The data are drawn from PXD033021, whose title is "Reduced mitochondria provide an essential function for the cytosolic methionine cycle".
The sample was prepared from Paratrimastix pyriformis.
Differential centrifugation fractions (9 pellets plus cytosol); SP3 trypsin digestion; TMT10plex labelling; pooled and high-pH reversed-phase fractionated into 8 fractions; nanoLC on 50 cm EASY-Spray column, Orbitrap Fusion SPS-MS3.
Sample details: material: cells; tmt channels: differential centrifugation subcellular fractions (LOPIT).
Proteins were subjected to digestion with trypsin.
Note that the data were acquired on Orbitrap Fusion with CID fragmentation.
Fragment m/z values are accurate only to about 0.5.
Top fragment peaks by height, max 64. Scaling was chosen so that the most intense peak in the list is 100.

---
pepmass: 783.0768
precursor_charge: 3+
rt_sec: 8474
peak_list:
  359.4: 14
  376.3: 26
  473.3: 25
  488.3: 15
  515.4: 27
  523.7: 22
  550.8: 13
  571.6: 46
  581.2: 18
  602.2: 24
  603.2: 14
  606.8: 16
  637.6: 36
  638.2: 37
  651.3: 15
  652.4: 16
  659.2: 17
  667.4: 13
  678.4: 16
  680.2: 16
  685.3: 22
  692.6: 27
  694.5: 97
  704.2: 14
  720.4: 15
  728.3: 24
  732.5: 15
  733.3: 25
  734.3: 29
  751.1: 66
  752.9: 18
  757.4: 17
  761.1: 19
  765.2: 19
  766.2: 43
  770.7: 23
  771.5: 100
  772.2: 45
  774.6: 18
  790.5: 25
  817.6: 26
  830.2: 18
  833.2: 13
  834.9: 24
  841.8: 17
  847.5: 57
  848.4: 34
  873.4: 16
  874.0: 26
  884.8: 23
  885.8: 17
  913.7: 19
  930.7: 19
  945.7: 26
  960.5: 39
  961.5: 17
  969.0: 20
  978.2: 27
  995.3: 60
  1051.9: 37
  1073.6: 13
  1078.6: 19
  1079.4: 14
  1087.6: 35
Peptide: (+229.16)-SGTDNQLTLDLINMNELAR
Posterior probability: 0.90
Other contenders: none in contention
Mods: a TMT 6/10/11-plex tag on the N-terminus; Chemical formula: C95[13C]4H168N27[15N]O35S; Precursor error: +1.4 ppm; Share of listed intensity explained: 38%; Source protein: Uncharacterized protein (PAPYR_1518, A0ABQ8USN5); Residues: 55-73; Order not fixed by the main ion series: S1-N5, Q6-L7, L9-D10, A18-R19
Annotated peaks: y3 = 359.4 | y4 = 488.3 | y5 = 602.2 | y6 = 733.3 | y7 = 847.5 | y8 = 960.5 | y9 = 1073.6 | y11++ = 651.3 | b5 = 704.2 | b7 = 945.7 | b10++ = 638.2 | b11++ = 694.5 | b12++ = 751.1 | b15++ = 930.7 | b16++ = 995.3 | b17++ = 1051.9 | b9-H2O++ = 571.6 | y7 isotope = 848.4 | y8 isotope = 961.5